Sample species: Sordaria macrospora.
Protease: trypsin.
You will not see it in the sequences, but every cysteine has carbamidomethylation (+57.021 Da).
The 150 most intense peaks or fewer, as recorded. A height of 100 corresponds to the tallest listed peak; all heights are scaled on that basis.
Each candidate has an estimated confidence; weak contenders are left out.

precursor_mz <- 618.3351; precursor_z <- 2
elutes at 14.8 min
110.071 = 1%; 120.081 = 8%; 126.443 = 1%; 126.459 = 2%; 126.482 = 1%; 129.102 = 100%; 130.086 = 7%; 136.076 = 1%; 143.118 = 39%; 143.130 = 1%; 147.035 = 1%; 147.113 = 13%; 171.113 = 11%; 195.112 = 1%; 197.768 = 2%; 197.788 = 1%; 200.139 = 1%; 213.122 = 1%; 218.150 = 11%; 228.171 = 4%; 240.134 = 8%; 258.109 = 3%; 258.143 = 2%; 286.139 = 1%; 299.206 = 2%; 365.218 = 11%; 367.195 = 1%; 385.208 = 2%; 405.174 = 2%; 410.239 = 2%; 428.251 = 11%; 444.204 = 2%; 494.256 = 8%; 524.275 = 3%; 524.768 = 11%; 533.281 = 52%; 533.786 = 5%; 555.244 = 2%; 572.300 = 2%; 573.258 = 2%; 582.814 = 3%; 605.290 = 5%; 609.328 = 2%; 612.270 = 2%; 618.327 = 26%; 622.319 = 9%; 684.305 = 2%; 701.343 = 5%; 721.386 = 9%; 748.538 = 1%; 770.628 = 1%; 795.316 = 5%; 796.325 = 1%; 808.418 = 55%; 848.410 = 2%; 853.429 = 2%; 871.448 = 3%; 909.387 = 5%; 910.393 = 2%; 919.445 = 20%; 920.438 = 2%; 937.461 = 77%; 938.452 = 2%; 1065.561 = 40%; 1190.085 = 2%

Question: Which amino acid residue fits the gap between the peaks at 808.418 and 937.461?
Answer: Between the peaks lies a gap of 129.043, matching glutamate (E), for which the residue mass is 129.043.

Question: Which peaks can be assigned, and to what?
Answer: {"120.081": "Imm-F", "129.102": "y1-18", "130.086": "y1-17", "143.118": "a2", "147.113": "y1", "171.113": "b2", "200.139": "y2-18", "218.150": "y2", "228.171": "int. VK", "258.109": "int. QE", "258.143": "b5^2+", "299.206": "b3", "365.218": "y3", "405.174": "int. QEF", "410.239": "b4-18", "428.251": "b4", "444.204": "int. ESVQ", "494.256": "y4", "524.275": "y9-18^2+", "524.768": "y9-17^2+", "533.281": "y9^2+", "533.786": "y9^2+ M+1", "582.814": "y10^2+", "605.290": "y5-17", "609.328": "p-18^2+", "622.319": "y5", "721.386": "y6", "808.418": "y7", "871.448": "b8", "919.445": "y8-18", "937.461": "y8", "1065.561": "y9"}

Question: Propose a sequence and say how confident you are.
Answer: AVKESVQEFAK, 99%

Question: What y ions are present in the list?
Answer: y1, y2, y3, y4, y5, y6, y7, y8, y9 and y10.

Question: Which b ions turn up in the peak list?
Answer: b2, b3, b4, b5 and b8.

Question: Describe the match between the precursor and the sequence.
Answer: We calculate m/z 618.3352, so the error is -0.1 ppm.